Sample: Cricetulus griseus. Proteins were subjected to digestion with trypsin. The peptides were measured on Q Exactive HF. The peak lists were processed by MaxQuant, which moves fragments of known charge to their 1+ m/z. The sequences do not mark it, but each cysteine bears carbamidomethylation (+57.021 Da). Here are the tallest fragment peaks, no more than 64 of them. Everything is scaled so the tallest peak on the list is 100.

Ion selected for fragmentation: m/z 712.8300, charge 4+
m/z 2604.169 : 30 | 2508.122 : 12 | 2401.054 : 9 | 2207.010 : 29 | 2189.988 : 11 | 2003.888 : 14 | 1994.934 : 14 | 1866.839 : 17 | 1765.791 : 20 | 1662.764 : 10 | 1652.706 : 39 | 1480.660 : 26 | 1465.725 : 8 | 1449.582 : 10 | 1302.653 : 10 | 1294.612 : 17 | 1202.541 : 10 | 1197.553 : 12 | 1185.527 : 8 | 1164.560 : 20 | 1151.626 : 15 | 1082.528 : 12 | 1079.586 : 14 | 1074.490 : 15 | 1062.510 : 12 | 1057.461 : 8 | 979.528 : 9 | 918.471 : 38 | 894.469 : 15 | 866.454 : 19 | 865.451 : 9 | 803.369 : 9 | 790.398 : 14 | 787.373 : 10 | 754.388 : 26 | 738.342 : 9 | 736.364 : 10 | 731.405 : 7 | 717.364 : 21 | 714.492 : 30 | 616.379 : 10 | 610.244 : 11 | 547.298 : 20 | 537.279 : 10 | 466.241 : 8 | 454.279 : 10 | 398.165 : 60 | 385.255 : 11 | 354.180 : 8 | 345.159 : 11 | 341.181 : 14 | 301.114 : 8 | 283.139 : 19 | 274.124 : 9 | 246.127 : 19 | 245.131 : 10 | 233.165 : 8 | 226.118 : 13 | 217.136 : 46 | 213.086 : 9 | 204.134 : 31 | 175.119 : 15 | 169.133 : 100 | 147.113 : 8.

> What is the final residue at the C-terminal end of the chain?
Lysine (K).

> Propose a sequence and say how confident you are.
1. LMPGQDPDKTIGDMFQNQDRNQDGK	0.99

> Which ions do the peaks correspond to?
147.113: y1; 204.134: y2; 717.364: y6; 1074.490: y9; 1202.541: y10; 1480.660: y12; 1652.706: y14; 1765.791: y15; 1866.839: y16; 1994.934: y17; 2207.010: y19; 2604.169: y23; 245.131: b2; 1057.461: y9-NH3; 1185.527: y10-NH3; 2189.988: y19-NH3; 217.136: a2; 283.139: internal PGQ; 301.114: internal GQD; 341.181: internal PDK; 398.165: internal PGQD; 610.244: internal PGQDPD

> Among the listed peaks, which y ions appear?
y1, y2, y6, y9, y10, y12, y14, y15, y16, y17, y19 and y23.

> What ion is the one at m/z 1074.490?
m/z 1074.490 is due to y9, that is, the last 9 residues (NQDRNQDGK), charge 1+.